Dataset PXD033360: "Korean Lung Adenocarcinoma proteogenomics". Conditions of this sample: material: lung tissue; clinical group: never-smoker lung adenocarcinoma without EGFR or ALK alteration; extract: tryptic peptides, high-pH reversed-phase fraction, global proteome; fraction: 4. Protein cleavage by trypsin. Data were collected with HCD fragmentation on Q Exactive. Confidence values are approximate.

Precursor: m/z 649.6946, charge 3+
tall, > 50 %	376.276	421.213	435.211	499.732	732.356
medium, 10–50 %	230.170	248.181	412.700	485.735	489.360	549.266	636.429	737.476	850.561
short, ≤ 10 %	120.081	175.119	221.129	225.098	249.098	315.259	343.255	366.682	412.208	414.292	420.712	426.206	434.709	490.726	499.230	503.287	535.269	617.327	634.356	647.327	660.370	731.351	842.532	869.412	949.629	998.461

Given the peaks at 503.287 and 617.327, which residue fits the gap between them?
The residue mass of asparagine (N) is 114.043, which matches the gap of 114.040.

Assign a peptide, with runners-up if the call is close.
(+229.16)-LC(+57.02)NDHEVLTFIK(+229.16)
Confidence in the match: 0.99

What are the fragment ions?
120.08 → immonium F
230.17 → intact tag
315.26 → a1
343.26 → b1
376.28 → y1
426.21 → b5-H2O^2+
435.21 → b5^2+
489.36 → y2
490.73 → b6-H2O^2+
499.73 → b6^2+
503.29 → b2
549.27 → b7^2+
617.33 → b3
636.43 → y3
647.33 → b9-H2O^2+
732.36 → b4
737.48 → y4
850.56 → y5
869.41 → b5
949.63 → y6
998.46 → b6

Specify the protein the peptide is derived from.
Heterogeneous nuclear ribonucleoprotein L-like (HNRNPLL, Q8WVV9), residues 473 to 484.

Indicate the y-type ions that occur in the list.
y1, y2, y3, y4, y5 and y6.

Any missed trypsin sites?
Zero missed sites.